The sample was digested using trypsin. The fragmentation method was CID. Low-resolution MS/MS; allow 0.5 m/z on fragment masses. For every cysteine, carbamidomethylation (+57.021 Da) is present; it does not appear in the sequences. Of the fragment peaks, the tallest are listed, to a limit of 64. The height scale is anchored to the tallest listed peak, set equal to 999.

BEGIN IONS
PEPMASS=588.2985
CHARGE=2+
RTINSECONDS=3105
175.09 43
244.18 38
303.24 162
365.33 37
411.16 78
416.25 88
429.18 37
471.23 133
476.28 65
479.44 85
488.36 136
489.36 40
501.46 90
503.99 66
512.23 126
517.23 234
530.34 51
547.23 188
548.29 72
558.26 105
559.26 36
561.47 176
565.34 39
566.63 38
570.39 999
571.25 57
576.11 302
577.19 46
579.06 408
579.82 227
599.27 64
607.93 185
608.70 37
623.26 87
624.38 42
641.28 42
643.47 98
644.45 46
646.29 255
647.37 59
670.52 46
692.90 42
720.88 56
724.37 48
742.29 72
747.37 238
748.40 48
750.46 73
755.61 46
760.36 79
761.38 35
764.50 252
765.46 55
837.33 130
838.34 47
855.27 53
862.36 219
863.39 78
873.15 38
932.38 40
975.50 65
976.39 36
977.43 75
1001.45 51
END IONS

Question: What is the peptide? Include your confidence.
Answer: EALDTETLQR
Confidence in the match: high

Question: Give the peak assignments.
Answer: 175.09 = y1, 303.24 = y2, 411.16 = b4-H2O, 416.25 = y3, 429.18 = b4, 479.44 = y8-H2O 2+, 488.36 = y8 2+, 512.23 = b5-H2O, 517.23 = y4, 530.34 = b5, 579.06 = precursor-H2O 2+, 641.28 = b6-H2O, 646.29 = y5, 647.37 = y5 isotope, 742.29 = b7-H2O, 747.37 = y6, 748.40 = y6 isotope, 760.36 = b7, 761.38 = b7 isotope, 862.36 = y7, 863.39 = y7 isotope, 975.50 = y8, 976.39 = y8 isotope, 1001.45 = b9

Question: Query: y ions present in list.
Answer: y1, y2, y3, y4, y5, y6, y7 and y8.